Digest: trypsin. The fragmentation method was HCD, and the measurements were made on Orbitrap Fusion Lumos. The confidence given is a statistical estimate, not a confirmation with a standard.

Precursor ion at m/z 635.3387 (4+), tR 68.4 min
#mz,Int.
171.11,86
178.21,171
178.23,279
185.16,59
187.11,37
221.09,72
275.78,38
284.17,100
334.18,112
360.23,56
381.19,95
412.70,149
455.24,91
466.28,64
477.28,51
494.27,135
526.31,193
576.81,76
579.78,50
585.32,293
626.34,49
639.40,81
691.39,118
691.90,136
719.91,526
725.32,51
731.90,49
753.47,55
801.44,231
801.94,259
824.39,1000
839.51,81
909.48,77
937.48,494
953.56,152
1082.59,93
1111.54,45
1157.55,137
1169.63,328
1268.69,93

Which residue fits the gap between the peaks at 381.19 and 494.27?
That is a gap of 113.08, so it matches leucine or isoleucine (L/I) (residue mass 113.08).

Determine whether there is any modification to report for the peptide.
Yes, namely a diglycine remnant of ubiquitin on K21.

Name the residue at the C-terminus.
It is lysine (K).

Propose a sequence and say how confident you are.
VGSHITGGDIYGIVSENSLIK[GG]HK [0.99]

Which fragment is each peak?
{"b9+": 824.39, "y12++": 719.91, "b10+": 937.48, "y9+": 1169.63, "y9++": 585.32, "y13++ 13C": 801.94, "y13++": 801.44, "y3+": 526.31, "y7+": 953.56, "b9++": 412.70, "b12+": 1157.55, "y11++ 13C": 691.90, "b5+": 494.27, "y11++": 691.39, "int(IYG)": 334.18, "y2+": 284.17, "b4+": 381.19, "y8+": 1082.59, "y10+": 1268.69, "int(GI)": 171.11, "y4+": 639.40, "y6+": 839.51, "a10+": 909.48, "y9-NH3++": 576.81, "int(YG)": 221.09, "a5+": 466.28, "y7++": 477.28, "y10-NH3++": 626.34, "int(VS)": 187.11}

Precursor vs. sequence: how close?
We calculate m/z 635.3382, so the error is +0.7 ppm.

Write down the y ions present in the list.
y2, y3, y4, y6, y7, y8, y9, y10, y11, y12 and y13.

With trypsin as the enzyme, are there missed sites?
Count: 0.

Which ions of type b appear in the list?
b4, b5, b9, b10 and b12.